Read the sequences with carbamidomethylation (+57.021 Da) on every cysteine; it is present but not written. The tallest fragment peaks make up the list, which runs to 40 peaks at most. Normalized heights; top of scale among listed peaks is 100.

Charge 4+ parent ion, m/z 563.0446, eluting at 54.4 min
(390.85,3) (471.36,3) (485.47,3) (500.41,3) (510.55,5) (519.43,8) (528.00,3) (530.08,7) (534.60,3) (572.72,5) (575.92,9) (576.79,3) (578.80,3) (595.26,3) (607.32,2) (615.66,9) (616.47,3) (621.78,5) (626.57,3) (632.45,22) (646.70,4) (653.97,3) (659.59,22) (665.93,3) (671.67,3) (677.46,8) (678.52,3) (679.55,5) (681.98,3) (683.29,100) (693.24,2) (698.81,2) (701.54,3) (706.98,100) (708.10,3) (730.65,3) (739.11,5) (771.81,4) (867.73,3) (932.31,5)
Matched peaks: 575.92 y9++; 615.66 y15-H2O+++; 632.45 y10++; 659.59 y16+++; 677.46 y17-H2O+++ or y17-NH3+++; 681.98 y11++; 683.29 y17+++; 693.24 y5; 706.98 y18+++; 739.11 y12++
Proposed peptides:
- MAALEEKNVLIQESENFRK (confidence 0.99)
Error: -1.3 ppm
Source protein: Liprin-alpha-2 (Ppfia2, Q8BSS9)
Position in protein: 488-506
Stretches of unproven order: L4-K7, I11-S14, E15-K19

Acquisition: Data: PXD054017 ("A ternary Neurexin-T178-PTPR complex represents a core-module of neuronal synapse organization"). The study's record names Mus musculus and Rattus norvegicus. Sample details: material: brain membrane fraction; treatment: affinity purification with anti-NRX1A; method: Orbitrap Elite, CID top10. Enzyme: trypsin. For these spectra the fragmentation method was CID. Fragment masses are of low resolution, good to about 0.5 m/z.